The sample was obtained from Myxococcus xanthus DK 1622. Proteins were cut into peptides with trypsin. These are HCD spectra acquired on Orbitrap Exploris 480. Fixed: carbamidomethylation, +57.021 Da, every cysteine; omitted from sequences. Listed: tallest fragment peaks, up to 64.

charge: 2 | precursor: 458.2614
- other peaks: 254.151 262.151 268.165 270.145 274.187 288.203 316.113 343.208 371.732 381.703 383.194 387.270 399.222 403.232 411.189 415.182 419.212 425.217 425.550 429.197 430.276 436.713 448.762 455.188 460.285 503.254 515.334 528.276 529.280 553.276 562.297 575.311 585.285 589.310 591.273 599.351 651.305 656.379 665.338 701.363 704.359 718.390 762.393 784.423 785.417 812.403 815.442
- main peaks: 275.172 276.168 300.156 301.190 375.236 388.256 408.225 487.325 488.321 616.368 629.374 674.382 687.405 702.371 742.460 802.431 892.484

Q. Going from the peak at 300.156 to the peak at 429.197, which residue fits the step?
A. The separation is 129.041, consistent with glutamate (E) at residue mass 129.043.

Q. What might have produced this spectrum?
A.
1. LDAEVLGAK - 99%

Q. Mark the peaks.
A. 275.172 y3+ +GAK, 388.256 y4+ +L, 487.325 y5+ +V, 616.368 y6+ +E, 687.405 y7+ +A, 802.431 y8+ +D, 300.156 b3+ +LDA, 429.197 b4+ +E, 784.423 y8-H2O+, 411.189 b4-H2O+, 316.113 int DAE, 399.222 int EVLG, 415.182 int DAEV
Probably co-isolated: ATINQLVR (2+), giving 274.187 y2+, 387.270 y3+, 515.334 y4+, 528.276 b5+, 629.374 y5+, 742.460 y6+